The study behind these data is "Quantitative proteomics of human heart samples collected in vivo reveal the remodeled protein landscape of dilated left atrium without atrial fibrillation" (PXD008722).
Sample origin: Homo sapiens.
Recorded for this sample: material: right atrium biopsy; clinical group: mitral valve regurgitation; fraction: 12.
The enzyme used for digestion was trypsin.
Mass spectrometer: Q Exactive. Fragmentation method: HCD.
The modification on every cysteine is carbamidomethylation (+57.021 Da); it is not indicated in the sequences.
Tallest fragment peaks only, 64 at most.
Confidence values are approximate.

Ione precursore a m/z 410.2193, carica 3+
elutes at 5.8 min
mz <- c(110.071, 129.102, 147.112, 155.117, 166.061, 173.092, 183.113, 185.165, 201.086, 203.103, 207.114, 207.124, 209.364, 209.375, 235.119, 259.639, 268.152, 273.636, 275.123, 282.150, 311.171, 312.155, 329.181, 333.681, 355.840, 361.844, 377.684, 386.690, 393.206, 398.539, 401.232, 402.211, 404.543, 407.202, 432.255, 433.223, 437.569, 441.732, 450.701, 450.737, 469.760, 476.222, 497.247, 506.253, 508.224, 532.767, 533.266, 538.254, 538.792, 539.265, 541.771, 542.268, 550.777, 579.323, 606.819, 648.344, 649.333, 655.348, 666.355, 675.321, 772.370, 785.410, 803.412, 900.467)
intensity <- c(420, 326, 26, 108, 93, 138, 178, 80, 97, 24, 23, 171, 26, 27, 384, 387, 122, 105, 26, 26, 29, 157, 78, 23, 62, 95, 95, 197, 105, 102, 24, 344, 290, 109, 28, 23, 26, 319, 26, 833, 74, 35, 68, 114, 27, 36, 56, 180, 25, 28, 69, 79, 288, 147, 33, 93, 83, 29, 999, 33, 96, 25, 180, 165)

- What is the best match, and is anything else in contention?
    KAEPHSFREK (0.99)

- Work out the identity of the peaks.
  666.355: y5+
450.737: y7++
110.071: imm H
235.119: internal PH
402.211: y6++
129.102: y1-H2O+
441.732: y7-H2O++
404.543: precursor-NH3+++
550.777: y9++
803.412: y6+
183.113: b2-NH3+
207.124: internal PH-CO
900.467: y7+
312.155: b3-NH3+
579.323: y4+
173.092: internal AE-CO
506.253: y8-H2O++
393.206: y6-H2O++
273.636: b5-NH3++
201.086: internal AE
648.344: y5-H2O+
649.333: y5-NH3+
542.268: y9-NH3++
329.181: b3+
541.771: b9++
532.767: b9-H2O++
311.171: b3-H2O+
432.255: y3+
147.112: y1+
282.150: b5++
785.410: y6-H2O+
333.681: y5++

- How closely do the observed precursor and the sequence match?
  Error 0.0 ppm vs. calculated m/z 410.2193.

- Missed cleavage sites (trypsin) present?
  missed=2; after K1 and R8.

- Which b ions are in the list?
  b3, b5 and b9.